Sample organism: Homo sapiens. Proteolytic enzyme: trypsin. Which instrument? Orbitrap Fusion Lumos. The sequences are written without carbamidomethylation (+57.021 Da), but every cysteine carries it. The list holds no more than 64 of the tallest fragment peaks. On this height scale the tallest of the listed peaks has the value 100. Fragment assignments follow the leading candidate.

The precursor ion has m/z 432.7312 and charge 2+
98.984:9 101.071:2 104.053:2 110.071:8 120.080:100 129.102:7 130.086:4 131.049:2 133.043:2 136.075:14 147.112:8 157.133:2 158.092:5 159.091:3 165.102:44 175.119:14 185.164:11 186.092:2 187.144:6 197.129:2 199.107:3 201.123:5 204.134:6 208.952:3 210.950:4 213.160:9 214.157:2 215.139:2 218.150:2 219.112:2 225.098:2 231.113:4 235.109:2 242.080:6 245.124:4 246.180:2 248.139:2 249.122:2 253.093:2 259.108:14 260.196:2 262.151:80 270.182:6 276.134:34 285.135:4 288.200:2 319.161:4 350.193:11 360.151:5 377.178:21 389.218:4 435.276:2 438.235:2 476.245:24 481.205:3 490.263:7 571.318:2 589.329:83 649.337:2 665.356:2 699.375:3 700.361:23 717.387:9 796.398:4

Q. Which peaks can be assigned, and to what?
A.
175.12,y1 +R
262.15,y2 +S
377.18,y3 +D
476.25,y4 +V
589.33,y5 +L
717.39,y6 +Q
276.13,b2 +FQ
389.22,b3 +L
158.09,y1-NH3
245.12,y2-NH3
360.15,y3-NH3
571.32,y5-H2O
699.38,y6-H2O
700.36,y6-NH3
350.19,y6-H2O 2+
259.11,b2-NH3
248.14,a2
185.16,LV-CO internal
213.16,LV internal
101.07,imm. Q
120.08,imm. F

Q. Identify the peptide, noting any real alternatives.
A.
1. FQLVDSR (0.99)

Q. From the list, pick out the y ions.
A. y1, y2, y3, y4, y5 and y6.

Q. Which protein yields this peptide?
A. Thiosulfate sulfurtransferase (TST, Q16762), residues 177 to 183.

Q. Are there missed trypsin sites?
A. Missed cleavages: none.